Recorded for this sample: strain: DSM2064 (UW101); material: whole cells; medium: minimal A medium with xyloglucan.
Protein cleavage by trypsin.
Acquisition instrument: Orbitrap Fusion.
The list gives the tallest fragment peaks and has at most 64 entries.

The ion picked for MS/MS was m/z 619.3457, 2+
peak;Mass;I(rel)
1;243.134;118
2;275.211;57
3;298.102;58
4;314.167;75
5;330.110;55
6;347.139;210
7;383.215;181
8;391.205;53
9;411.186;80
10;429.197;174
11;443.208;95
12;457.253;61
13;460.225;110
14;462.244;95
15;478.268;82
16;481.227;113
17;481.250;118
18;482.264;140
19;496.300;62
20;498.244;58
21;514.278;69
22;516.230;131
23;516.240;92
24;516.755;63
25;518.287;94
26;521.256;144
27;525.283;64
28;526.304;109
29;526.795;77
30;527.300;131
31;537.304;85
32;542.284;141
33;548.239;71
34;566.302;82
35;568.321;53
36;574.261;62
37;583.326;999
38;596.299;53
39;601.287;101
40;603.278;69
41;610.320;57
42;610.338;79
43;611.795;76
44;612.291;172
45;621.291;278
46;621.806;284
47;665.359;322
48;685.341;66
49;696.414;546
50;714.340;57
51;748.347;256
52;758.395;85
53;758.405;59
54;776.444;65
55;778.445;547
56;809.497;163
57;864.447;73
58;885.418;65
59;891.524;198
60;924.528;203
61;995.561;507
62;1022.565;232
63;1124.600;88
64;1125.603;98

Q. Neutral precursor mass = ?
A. Result 1236.677 Da; calc: (m/z − 1.00728) × 2.

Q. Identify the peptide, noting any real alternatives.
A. LEADLISIAHR (almost certain, 99%)

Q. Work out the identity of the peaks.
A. b2+ = 243.134, b3+ = 314.167, y3+ = 383.215, b4-H2O+ = 411.186, b4+ = 429.197, y4+ = 496.300, b5+ = 542.284, y5-NH3+ = 566.302, y5+ = 583.326, precursor-H2O++ = 610.338, y6+ = 696.414, y7+ = 809.497, y8+ = 924.528, y9+ = 995.561, y10+ = 1124.600, y10+ isotope = 1125.603

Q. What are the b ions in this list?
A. b2, b3, b4 and b5.

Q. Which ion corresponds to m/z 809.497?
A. The peak at m/z 809.497 comes from y7+, that is, the last 7 residues (LISIAHR), charge 1+.

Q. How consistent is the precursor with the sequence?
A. Theoretical m/z = 619.3486, thus error = -4.7 ppm.

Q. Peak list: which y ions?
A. y3, y4, y5, y6, y7, y8, y9 and y10.